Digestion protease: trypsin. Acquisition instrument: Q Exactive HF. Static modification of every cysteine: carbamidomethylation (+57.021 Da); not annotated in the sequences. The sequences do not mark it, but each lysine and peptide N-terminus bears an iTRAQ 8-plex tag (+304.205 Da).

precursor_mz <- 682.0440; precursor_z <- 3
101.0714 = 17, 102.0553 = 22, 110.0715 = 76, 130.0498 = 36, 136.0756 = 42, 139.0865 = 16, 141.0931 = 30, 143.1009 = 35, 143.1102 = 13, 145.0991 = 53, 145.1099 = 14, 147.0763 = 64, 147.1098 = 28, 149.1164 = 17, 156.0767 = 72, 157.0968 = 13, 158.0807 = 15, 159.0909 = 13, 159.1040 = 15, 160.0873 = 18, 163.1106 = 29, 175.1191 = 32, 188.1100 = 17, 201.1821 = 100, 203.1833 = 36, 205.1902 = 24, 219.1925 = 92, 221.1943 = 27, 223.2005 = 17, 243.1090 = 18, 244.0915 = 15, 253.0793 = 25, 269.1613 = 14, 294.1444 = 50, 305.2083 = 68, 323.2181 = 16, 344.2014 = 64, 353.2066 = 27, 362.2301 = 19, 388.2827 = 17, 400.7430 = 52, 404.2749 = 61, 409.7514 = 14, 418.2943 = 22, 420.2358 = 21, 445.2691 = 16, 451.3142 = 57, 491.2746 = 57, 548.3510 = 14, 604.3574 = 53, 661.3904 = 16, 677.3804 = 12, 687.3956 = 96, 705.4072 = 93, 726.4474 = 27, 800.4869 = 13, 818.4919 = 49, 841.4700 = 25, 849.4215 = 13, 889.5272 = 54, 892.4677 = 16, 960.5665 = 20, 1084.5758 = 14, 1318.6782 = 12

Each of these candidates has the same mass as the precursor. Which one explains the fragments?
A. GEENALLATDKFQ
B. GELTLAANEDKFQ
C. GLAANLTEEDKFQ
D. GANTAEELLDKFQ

B; GELTLAANEDKFQ. Matched b and y ion counts: 7 for A, 12 for B, 6 for C and 6 for D.

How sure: almost certain
Annotation: y1 at 147.0763 | y2 at 294.1444 | y3 at 726.4474 | y4 at 841.4700 | b1 at 362.2301 | b2 at 491.2746 | b3 at 604.3574 | b4 at 705.4072 | b5 at 818.4919 | b6 at 889.5272 | b7 at 960.5665 | b10 at 1318.6782 | y1-NH3 at 130.0498 | b4-H2O at 687.3956 | b5-H2O at 800.4869 | internal EDK at 677.3804 | imm Q at 101.0714 | imm E at 102.0553